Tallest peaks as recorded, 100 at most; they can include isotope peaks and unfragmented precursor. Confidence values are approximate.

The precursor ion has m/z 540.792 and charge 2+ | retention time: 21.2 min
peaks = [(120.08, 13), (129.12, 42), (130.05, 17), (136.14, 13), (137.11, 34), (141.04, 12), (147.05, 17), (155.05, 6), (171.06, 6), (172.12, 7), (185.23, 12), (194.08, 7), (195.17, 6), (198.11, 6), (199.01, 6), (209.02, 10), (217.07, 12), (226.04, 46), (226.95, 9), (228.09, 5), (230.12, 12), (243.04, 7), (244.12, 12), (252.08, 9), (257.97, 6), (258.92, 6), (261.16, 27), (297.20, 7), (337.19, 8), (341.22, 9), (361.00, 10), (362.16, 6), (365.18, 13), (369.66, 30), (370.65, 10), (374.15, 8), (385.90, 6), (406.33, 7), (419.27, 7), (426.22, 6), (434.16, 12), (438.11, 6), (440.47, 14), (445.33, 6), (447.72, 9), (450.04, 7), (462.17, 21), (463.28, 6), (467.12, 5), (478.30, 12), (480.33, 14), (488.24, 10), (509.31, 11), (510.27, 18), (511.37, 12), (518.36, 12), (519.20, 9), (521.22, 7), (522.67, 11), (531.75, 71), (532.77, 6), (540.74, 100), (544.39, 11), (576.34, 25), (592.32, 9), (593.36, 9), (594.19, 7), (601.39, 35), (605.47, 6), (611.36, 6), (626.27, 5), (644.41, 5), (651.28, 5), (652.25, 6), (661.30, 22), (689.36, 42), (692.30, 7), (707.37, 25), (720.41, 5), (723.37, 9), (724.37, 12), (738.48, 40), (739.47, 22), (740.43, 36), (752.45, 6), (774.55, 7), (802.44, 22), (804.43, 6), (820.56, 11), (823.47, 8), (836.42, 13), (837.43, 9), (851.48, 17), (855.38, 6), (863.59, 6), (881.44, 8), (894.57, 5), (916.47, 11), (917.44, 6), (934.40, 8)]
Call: [Carbamidomethyl]-EGVHGGLINK
Est. probability: 70%
Not ruled out: E[Carbamidomethyl]GVHGGLINK (20%)
Localization is not certain.
Protein: Profilin-1 (PFN1, P07737) | Taxon: Homo sapiens
What each peak is, taking the likeliest candidate: parent-H2O++ 531.75; b2-H2O 226.04; b7-H2O 689.36; y1-H2O 129.12; y7 738.48; y6 601.39; y7++ 369.66; y2 261.16; b7 707.37; y7 13C 739.47; b8-H2O 802.44; b4-H2O 462.17; y1 147.05; b4 480.33; b2 244.12; y5 544.39; b9-H2O 916.47; b8 or y8-NH3 820.56; b9 934.40; y3 374.15; y8++ 419.27; b4-H2O 13C 463.28; y9 894.57; y7-H2O 720.41

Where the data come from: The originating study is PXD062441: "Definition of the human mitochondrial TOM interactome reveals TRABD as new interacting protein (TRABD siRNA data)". Derived from Homo sapiens. Digestion enzyme: trypsin. Mass spectrometer: Orbitrap Ascend. Fragmentation method: HCD. MS2 resolution: low (0.5 m/z tolerance).